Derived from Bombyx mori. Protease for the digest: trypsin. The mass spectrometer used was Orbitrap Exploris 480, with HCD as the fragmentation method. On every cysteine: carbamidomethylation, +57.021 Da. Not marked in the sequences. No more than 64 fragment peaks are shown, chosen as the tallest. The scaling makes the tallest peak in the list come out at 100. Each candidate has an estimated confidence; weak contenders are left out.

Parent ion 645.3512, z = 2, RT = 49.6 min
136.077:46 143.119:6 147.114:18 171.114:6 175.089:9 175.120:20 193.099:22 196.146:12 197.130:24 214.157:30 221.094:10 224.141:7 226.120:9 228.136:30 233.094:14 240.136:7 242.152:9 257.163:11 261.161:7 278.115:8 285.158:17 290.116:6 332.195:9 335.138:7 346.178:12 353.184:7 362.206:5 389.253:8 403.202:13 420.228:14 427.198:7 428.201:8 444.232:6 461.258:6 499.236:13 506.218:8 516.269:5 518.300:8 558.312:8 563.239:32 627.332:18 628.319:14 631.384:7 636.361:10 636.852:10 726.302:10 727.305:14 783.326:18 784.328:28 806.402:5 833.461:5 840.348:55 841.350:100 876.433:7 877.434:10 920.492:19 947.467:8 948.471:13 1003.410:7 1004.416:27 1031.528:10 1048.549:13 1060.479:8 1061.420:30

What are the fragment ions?
214.157: a2, 920.492: y7, 147.114: y1, 1048.549: y8, 1031.528: y8-NH3, 242.152: b2, 518.300: y4, 389.253: y3, 353.184: b3-NH3, 224.141: b2-H2O, 631.384: y5, 516.269: y8-NH3 2+, 833.461: y6

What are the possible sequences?
QIQSW(+15.99)IENKK
P(correct): 90%
Alternative assignments: none in contention

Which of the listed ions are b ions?
b2.

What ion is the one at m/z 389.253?
The peak at m/z 389.253 is the ion y3, which here means the last 3 residues (NKK), charge 1+.